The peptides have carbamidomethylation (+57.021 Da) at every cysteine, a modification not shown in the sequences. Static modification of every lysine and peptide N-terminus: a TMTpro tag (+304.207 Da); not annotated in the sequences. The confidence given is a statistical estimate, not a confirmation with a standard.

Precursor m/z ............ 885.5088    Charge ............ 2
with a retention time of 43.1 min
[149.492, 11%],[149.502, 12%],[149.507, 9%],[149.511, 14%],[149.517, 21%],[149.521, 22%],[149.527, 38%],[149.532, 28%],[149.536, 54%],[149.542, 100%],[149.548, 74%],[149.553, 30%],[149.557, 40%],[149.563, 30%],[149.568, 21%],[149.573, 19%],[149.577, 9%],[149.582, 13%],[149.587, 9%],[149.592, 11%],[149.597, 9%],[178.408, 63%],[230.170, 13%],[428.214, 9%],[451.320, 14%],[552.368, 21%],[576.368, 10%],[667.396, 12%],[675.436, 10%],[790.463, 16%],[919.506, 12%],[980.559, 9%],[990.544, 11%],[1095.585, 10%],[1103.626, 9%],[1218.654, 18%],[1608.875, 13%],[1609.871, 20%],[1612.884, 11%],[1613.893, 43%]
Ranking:
1. TGLVDEAIDTK - 99%
Modified residues: only the fixed ones; Chemical formula: C65[13C]14H134N14[15N]4O26; Protein match: Vinculin (VCL, P18206); Location: 710-720; Protein's organism: Homo sapiens; Measured neutral mass: 1769.003 Da; Termini: one end was not made by the enzyme; Residues the ladder does not order: T1-L3
Interpreted peaks: 451.32 is y1 | 552.37 is y2 | 576.37 is b3 | 667.40 is y3 | 675.44 is b4 | 790.46 is b5 | 919.51 is b6 | 980.56 is y6 | 990.54 is b7 | 1095.59 is y7 | 1103.63 is b8 | 1218.65 is b9

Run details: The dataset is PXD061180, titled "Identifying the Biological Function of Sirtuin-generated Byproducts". Sample: Homo sapiens. Conditions of this sample: strain: HCT116; material: cell lysate; extract: soluble fraction after 48-58 °C heat gradient; multiplexed treatments: water control, O-acetyl-ADP-ribose, ADP-ribose, nicotinamide, NAD, AMP (1 mM each). The peptides come from proteins digested with trypsin. Fragmentation by HCD; spectra measured on Orbitrap Fusion Lumos.